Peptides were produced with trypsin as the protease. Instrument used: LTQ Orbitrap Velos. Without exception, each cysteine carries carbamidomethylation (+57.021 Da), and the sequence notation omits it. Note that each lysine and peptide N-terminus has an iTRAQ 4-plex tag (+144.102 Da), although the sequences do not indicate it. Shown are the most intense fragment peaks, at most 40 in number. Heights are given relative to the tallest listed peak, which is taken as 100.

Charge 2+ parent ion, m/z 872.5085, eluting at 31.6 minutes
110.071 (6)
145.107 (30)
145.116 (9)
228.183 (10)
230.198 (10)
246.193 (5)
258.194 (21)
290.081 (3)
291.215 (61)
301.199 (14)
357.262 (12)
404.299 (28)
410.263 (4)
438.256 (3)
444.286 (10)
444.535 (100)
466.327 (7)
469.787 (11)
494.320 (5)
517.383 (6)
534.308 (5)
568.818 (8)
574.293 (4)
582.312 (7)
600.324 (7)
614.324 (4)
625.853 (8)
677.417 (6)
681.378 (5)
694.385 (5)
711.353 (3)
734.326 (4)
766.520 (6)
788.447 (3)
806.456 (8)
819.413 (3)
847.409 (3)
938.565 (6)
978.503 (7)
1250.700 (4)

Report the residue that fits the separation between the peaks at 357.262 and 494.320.
For a gap of 137.058, the match is histidine (H), with residue mass 137.059.

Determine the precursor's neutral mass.
By the relation M = (m/z − 1.00728) × 2, M is 1743.002 Da.

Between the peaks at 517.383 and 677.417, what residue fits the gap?
The residue mass of cysteine (C) with carbamidomethylation is 160.031, which matches the gap of 160.034.

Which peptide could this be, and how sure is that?
IVHKGDECILK (confident)

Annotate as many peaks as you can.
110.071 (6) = imm(H)
145.107 (30) = ?
145.116 (9) = ?
228.183 (10) = ?
230.198 (10) = a1
246.193 (5) = ?
258.194 (21) = b1
290.081 (3) = int(EC)
291.215 (61) = y1
301.199 (14) = ?
357.262 (12) = b2
404.299 (28) = y2
410.263 (4) = int(HK)
438.256 (3) = ?
444.286 (10) = ?
444.535 (100) = ?
466.327 (7) = a3
469.787 (11) = b6++
494.320 (5) = b3
517.383 (6) = y3
534.308 (5) = b7++
568.818 (8) = ?
574.293 (4) = int(KGDE)
582.312 (7) = int(HKGD)
600.324 (7) = ?
614.324 (4) = b8++
625.853 (8) = y8++
677.417 (6) = y4
681.378 (5) = ?
694.385 (5) = y9++
711.353 (3) = ?
734.326 (4) = ?
766.520 (6) = b4
788.447 (3) = y5-H2O
806.456 (8) = y5
819.413 (3) = ?
847.409 (3) = ?
938.565 (6) = b6
978.503 (7) = y7
1250.700 (4) = y8

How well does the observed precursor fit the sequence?
theoretical_mz=872.5112; error=-3.1 ppm.

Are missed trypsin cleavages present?
Missed cleavages: 1; C-terminal to K4.